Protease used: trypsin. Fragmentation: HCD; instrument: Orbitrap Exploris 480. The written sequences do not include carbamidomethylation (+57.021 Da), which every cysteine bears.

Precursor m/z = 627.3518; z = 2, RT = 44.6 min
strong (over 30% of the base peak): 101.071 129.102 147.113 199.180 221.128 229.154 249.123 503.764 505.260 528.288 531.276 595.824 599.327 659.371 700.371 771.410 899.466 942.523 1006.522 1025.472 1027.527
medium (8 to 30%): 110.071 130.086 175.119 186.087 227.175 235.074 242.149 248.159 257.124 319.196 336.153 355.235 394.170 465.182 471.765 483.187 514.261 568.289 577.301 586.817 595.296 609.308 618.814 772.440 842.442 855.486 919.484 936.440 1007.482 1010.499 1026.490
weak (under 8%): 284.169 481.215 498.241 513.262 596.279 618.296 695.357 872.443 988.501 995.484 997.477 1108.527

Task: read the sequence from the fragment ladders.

In neutral form, the 2+ precursor at m/z 627.3518 has a mass of 1252.689 Da.

y ions, from the C-terminus, starting at water plus a proton (19.018):
y1 175.119: +156.101 = R
y(n) 528.288: +353.169 = an open gap
y(n) 599.327: +71.039 = A
y(n) 700.371: +101.044 = T
y(n) 771.410: +71.039 = A
y(n) 842.442: +71.032 = A
y(n) 899.466: +57.024 = G
y(n) 1027.527: +128.061 = Q
Remaining mass between the last y ion and MH+: 226.17 = a gap consistent with L/I + L/I

Starting from a proton (1.007), the b series reads from the N-terminus:
b2 227.175: +226.168 = a gap consistent with L/I + L/I
b3 355.235: +128.060 = Q

That gives [226.168 Da]QGAATA[353.169 Da]R; these steps do not settle the rest.

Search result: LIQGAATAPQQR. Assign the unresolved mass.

Gap 226.168 -> LI (226.168)
Gap 353.169 -> PQQ (353.170)
The whole peptide comes to 1252.689 Da, against 1252.689 measured.

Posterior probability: 0.99
Peak labels:
Q immonium 101.071
y_1 175.119
a_2 199.180
b_2 227.175
internal QGA 257.124
b_3 355.235
y_10-H2O++ 505.260
y_10++ 514.261
y_4 528.288
y_5 599.327
y_6 700.371
y_7 771.410
y_8 842.442
y_9 899.466
y_10-NH3 1010.499
y_10 1027.527
Probable co-eluting peptide: TFSM[Oxidation]IKPDATK, 2+, precursor 627.82. Ions: y_1 147.113, y_2 248.159, b_2 249.123, y_3 319.196, b_3 336.153, b_4 483.187, y_5 531.276, y_6 659.371, y_8 919.484, y_9 1006.522, b_9 1007.482, b_10 1108.527